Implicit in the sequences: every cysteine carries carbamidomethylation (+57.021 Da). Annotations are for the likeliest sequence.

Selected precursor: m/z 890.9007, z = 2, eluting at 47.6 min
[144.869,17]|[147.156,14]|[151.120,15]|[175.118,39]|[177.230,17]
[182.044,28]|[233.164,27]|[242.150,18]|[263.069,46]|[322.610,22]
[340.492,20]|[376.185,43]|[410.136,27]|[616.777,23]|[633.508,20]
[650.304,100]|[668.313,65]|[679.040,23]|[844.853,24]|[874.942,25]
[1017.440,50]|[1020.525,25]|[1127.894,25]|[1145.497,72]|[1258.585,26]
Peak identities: 175.118 = y(1) +R | 668.313 = y(4) +W[Oxidation]YQ | 1017.440 = y(7) +SFD | 1145.497 = y(9) +GA | 1258.585 = y(10) +L | 376.185 = b(3) +IFD | 650.304 = y(4)-H2O | 233.164 = a(2) | 242.150 = int. LGA | 410.136 = int. FDM[Oxidation]
Sequences that fit: {"IFDM[Oxidation]LGASFDW[Oxidation]YQR": 0.40}
Observed mass: 1779.787 Da

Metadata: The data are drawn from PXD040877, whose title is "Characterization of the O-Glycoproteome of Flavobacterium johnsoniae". Sample: Flavobacterium johnsoniae UW101. Protein digestion was performed with trypsin. Instrument for these spectra: Orbitrap Fusion Lumos.